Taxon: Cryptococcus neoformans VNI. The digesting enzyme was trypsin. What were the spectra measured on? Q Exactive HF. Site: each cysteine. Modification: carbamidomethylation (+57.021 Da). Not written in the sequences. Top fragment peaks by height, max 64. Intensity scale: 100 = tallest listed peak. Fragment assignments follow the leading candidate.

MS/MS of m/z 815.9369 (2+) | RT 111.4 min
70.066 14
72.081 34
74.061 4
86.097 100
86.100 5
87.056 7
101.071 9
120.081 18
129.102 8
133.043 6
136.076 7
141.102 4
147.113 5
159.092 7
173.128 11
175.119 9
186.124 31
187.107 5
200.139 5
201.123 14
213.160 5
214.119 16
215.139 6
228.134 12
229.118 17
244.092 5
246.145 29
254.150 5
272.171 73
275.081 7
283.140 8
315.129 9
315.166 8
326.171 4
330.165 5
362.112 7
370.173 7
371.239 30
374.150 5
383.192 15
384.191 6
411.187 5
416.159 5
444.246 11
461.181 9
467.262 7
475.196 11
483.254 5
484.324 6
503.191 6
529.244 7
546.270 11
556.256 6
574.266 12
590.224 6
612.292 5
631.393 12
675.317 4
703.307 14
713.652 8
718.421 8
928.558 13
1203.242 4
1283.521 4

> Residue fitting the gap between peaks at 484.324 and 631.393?
The distance between the peaks is 147.069, which fits the residue mass of phenylalanine (F), 147.068.

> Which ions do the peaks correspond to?
imm(P): 70.066
imm(V): 72.081
imm(L/I): 86.097
imm(F): 120.081
imm(C(cam)): 133.043
a(2): 173.128
y(1): 175.119
b(2): 201.123
int. IV: 213.160
int. VE: 229.118
y(2): 272.171
int. GGC: 275.081
b(4): 315.166
int. VEP: 326.171
int. SGGC: 362.112
y(3): 371.239
int. GGCV: 374.150
b(5): 475.196
y(4): 484.324
a(6): 546.270
b(6)-18: 556.256
b(6): 574.266
y(5): 631.393
b(7): 703.307
y(6): 718.421
y(8): 928.558

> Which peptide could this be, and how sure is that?
LSGGCVEPLSFIVPR - very high

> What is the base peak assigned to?
m/z 86.097 = imm(L/I); the immonium ion of leucine or isoleucine.

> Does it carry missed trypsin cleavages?
None were missed.

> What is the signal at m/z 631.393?
What appears at m/z 631.393 is y(5), namely the last 5 residues (FIVPR), charge 1+.